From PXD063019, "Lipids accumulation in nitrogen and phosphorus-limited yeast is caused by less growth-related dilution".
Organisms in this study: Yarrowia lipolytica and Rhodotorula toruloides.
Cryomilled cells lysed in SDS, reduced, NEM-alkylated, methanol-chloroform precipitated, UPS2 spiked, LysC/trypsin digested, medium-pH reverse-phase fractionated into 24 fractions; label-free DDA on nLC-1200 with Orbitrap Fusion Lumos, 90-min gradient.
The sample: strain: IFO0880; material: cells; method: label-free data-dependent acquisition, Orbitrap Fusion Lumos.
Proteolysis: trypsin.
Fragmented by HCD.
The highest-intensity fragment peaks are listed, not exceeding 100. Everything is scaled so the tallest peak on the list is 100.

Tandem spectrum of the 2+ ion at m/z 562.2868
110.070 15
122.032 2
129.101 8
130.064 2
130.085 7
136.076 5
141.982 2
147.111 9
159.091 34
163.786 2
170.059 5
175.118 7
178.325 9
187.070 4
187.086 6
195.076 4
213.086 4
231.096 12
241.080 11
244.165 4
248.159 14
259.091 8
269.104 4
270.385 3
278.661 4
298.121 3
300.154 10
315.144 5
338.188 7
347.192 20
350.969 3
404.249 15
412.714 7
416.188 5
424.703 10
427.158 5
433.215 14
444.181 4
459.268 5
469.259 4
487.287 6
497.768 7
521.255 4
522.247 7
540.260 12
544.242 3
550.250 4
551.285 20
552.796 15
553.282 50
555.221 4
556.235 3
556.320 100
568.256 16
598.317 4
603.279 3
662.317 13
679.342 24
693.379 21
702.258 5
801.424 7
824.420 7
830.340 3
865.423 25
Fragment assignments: 175.118 -> y1 +R, 459.268 -> y5, 556.320 -> y6 +P, 278.661 -> y6 2+, 693.379 -> y7 +H, 347.192 -> y7 2+, 824.420 -> y8 +M, 412.714 -> y8 2+, 469.259 -> y9 2+ +L, 497.768 -> y10 2+ +G, 187.070 -> b2 +EG, 300.154 -> b3 +L, 568.256 -> b5 +MH, 550.250 -> b5-H2O, 540.260 -> a5, 553.282 -> precursor-H2O 2+, 110.070 -> imm H
First choice: EGLMHPGGAVR 99%
Mods: none; Chemical formula: C47H78N16O14S; Calculated monoisotopic mass: 1122.5604 Da; Precursor mass error: -1.2 ppm; Observed mass: 1122.559 Da; Stretches of unproven order: G7-V10